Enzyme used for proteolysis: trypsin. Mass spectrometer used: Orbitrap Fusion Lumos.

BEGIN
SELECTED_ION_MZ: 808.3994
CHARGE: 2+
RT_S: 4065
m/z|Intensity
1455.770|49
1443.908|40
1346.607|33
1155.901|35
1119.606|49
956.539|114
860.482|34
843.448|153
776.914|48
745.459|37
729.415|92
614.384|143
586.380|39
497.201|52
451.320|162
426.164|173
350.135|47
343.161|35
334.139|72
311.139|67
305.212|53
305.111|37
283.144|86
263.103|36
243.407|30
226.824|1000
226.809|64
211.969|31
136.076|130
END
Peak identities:
mz,ion
451.320,y1+ +K[TMTpro]
614.384,y2+ +Y
729.415,y3+ +D
843.448,y4+ +N
956.539,y5+ +L
1119.606,y6+ +Y
311.139,b2+ +YF
426.164,b3+ +D
497.201,b4+ +A
283.144,a2+
263.103,internal FD
334.139,internal FDA
343.161,internal LND
350.135,internal DAY
136.076,imm Y
305.212,cleaved tag
Interpretation: YFDAYLNDYK[TMTpro], 0.99
Modifications: a TMTpro tag on K10 | Formula: C71[13C]7H107N13[15N]2O22 | Precursor error: -3.0 ppm | Intensity explained: 50% | Bond coverage: 8 of 9 | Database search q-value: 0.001 | Protein: Protein translocase subunit SecD (secD, Q6MKZ2) | Protein's organism: Bdellovibrio bacteriovorus